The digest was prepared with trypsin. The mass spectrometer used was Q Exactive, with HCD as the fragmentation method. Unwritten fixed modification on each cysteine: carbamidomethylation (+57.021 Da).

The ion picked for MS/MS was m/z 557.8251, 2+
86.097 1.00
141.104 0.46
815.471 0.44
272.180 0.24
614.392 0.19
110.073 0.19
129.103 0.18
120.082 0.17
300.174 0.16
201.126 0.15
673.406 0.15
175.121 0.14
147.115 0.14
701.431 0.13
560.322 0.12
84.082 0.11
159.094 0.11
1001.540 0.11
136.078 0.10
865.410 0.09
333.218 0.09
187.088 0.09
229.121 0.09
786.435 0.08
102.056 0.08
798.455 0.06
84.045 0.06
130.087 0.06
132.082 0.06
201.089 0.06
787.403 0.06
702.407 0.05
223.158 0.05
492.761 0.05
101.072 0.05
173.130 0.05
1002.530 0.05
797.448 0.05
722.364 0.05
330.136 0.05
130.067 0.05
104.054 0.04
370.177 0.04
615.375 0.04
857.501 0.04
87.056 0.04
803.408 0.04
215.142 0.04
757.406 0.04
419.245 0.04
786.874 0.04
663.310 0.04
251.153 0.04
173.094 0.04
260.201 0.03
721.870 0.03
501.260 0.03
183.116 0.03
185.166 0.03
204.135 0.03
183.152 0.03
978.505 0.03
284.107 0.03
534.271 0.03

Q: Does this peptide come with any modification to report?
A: No modifications to list.

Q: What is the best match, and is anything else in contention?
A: IWNSPAISVK
Match probability: 99%
Not ruled out: nothing close

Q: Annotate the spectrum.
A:
m/z 84.082: Imm-K-NH3
m/z 86.097: Imm-L/I
m/z 87.056: Imm-N
m/z 129.103: y1-H2O
m/z 130.087: y1-NH3
m/z 147.115: y1
m/z 159.094: Imm-W
m/z 173.130: internal IS-CO
m/z 183.116: internal IS-H2O
m/z 201.126: internal IS
m/z 272.180: a2
m/z 300.174: b2
m/z 333.218: y3
m/z 370.177: internal NSPA
m/z 492.761: y9-NH3++
m/z 501.260: b4
m/z 614.392: y6
m/z 701.431: y7
m/z 797.448: y8-H2O
m/z 798.455: y8-NH3
m/z 815.471: y8
m/z 1001.540: y9